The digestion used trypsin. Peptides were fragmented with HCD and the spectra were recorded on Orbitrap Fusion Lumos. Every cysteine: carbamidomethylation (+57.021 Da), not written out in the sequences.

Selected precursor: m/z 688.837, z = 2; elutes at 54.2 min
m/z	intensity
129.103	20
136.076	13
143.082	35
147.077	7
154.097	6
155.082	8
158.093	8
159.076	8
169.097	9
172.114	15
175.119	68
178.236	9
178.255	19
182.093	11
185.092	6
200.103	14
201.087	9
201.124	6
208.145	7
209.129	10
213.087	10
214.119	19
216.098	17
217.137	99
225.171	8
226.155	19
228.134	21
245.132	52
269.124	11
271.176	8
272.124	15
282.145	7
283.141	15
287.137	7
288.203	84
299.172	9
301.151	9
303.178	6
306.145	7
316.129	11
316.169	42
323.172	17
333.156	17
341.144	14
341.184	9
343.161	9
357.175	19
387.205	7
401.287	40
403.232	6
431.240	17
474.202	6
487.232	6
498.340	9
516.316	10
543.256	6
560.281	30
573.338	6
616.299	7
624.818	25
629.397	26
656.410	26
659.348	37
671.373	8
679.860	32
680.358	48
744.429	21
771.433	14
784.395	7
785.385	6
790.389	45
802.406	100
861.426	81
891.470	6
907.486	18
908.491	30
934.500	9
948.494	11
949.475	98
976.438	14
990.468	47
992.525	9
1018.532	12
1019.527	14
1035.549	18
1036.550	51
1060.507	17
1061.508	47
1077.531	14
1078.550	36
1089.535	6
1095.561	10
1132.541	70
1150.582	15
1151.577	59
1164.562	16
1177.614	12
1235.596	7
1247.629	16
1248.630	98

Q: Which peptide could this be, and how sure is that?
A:
1. MLAAEAMVEQQR, probability 99%

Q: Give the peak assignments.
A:
158.09 → y1-NH3
175.12 → y1
217.14 → a2
245.13 → b2
272.12 → AAE internal
303.18 → y2
316.17 → b3
343.16 → AAEA internal
357.18 → VEQ internal
387.21 → b4
431.24 → y3
543.26 → y4-NH3
560.28 → y4
659.35 → y5
790.39 → y6
861.43 → y7
990.47 → y8
1061.51 → y9
1132.54 → y10
Probably mixed in: KPDQYDLDLIR (2+), giving b2 226.16, y2 288.20, b3 341.18, y3 401.29, y4 516.32, y5 629.40, y6 744.43, y7 907.49, y8 1035.55, y9 1150.58, y10 1247.63